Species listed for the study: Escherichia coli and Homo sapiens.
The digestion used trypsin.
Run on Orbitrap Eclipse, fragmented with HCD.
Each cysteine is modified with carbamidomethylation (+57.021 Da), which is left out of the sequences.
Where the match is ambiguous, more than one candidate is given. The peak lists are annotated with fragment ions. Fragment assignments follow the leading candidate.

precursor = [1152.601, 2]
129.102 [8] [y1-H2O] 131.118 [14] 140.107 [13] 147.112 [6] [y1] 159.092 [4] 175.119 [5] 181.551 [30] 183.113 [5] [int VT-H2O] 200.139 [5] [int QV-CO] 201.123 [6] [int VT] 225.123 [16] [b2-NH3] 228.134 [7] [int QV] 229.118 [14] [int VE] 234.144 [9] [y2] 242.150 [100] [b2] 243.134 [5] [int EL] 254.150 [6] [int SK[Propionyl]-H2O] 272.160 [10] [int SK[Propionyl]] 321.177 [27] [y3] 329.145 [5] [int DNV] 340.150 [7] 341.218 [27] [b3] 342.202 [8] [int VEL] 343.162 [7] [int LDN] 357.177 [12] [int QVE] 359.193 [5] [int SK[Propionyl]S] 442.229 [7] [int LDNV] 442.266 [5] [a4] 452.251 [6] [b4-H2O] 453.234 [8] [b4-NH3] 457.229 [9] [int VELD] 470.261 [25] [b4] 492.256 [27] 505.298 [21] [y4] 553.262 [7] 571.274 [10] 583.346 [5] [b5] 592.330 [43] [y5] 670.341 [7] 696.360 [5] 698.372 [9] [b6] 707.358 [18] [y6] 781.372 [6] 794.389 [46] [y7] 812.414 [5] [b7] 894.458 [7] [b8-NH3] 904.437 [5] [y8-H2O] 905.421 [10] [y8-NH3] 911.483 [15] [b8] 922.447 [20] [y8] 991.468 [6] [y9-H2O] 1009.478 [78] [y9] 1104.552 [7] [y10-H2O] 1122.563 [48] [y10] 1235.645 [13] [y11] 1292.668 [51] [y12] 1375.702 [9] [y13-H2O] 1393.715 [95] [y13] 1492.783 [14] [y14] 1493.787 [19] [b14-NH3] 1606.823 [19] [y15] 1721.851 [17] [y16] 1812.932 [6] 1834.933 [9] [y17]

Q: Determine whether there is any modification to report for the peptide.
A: Yes. Reportable: propionylation on K18.

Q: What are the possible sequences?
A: LQVELDNVTGLLSQSDSK[Propionyl]SSK
Confidence in the match: 90%

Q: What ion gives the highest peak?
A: The annotation at m/z 242.150 is b2, which stands for the first 2 residues (LQ), charge 1+.